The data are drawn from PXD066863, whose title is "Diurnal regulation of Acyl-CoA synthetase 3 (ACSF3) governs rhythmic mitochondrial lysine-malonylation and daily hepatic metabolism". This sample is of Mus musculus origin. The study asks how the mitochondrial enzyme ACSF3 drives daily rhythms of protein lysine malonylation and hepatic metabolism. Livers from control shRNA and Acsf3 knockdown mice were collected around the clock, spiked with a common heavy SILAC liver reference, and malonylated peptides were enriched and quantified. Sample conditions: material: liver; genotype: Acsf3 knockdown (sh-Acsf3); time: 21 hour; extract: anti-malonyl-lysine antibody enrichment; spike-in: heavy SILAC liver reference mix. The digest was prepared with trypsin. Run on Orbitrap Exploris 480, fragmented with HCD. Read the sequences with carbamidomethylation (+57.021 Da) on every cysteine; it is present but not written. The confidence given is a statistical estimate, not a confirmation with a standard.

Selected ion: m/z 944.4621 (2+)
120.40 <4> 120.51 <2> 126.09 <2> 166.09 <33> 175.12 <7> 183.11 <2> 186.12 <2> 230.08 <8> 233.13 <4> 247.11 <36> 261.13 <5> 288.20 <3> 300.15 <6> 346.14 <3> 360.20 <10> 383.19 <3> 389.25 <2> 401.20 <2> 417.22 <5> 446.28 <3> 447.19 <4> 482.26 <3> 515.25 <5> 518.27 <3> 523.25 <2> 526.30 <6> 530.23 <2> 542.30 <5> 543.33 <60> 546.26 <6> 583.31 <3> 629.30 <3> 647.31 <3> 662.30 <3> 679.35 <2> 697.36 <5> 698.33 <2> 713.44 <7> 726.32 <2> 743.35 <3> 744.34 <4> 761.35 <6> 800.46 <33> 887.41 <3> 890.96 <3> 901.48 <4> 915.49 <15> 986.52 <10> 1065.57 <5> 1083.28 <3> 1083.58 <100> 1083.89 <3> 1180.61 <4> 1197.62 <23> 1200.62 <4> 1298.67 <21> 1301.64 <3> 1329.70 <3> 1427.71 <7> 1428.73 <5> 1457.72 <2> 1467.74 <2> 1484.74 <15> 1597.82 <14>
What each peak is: 175.12 -> y1, 183.11 -> b2-CH4SO, 247.11 -> b2, 288.20 -> y2, 300.15 -> int LGE, 360.20 -> b3, 389.25 -> y3, 401.20 -> int LGET, 417.22 -> b4, 446.28 -> y4, 447.19 -> int M[+15.9949]LGE, 482.26 -> b5-CH4SO, 518.27 -> a5, 526.30 -> y5-NH3, 543.33 -> y5, 546.26 -> b5, 583.31 -> b6-CH4SO, 629.30 -> b6-H2O, 647.31 -> b6, 697.36 -> b7-CH4SO, 743.35 -> b7-H2O, 761.35 -> b7
Sequences that fit:
* VM[+15.9949]LGETNPADSK[+86.0004]PGTIR (very high, 98%)
PTMs: oxidation on M2 and malonylation on K12; Molecular formula: C78H130N22O30S; Error: +2.8 ppm; Backbone bonds with an ion: 11 of 16; Residues the ladder does not order: V1-M2, P8-K12